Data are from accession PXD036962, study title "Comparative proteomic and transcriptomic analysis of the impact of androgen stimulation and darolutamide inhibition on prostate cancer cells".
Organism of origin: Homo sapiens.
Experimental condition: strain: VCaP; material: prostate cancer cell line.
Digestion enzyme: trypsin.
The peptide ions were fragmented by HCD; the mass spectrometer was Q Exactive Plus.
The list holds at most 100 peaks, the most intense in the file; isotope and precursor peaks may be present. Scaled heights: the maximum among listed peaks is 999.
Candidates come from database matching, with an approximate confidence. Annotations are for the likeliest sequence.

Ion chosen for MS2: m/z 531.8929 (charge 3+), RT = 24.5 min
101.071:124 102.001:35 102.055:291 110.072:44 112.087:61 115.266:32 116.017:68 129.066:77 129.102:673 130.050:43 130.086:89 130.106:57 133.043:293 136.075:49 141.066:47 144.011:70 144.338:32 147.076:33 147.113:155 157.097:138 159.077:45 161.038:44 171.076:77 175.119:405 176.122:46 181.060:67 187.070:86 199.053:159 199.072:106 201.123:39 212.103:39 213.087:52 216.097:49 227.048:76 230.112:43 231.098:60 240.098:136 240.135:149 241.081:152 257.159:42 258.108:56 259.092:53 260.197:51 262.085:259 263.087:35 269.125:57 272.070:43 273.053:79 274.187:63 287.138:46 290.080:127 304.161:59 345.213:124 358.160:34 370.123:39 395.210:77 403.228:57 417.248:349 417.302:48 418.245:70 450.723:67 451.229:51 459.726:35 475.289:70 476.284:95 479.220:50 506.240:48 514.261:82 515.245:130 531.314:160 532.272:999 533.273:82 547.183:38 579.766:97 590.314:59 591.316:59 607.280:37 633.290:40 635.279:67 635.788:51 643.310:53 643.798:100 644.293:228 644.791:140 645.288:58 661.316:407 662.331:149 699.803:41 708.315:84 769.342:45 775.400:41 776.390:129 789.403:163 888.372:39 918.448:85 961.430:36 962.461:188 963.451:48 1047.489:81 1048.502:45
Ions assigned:
175.119 y1 +R
304.161 y2 +E
417.248 y3 +L
661.316 y5 +ED
789.403 y6 +K
395.210 y6++
918.448 y7 +E
459.726 y7++
1047.489 y8 +E
290.080 b2 +C[Carbamidomethyl]E
547.183 b4 +QE
287.138 y2-NH3
514.261 y4-H2O
515.245 y4-NH3
643.310 y5-H2O
644.293 y5-NH3
450.723 y7-H2O++
579.766 y9-H2O++
643.798 y10-H2O++
708.315 y11-H2O++
272.070 b2-H2O
133.043 a1
262.085 a2
358.160 EDL internal
101.071 Q immonium
102.055 E immonium
112.087 R-NH3 immonium
176.122 y1 isotope
263.087 a2 isotope
451.229 y7-H2O++ isotope
Likeliest peptide: C[Carbamidomethyl]EQEEEKEDLER (confidence 0.99)
Chemical formula: C62H100N18O29S
Calculated monoisotopic mass: 1592.6624 Da
Error: -3.5 ppm
Backbone bonds with an ion: 8 of 11
Taxon: Homo sapiens
Measured neutral mass: 1592.657 Da
Residues the ladder does not order: C1-E2, Q3-E4, E8-D9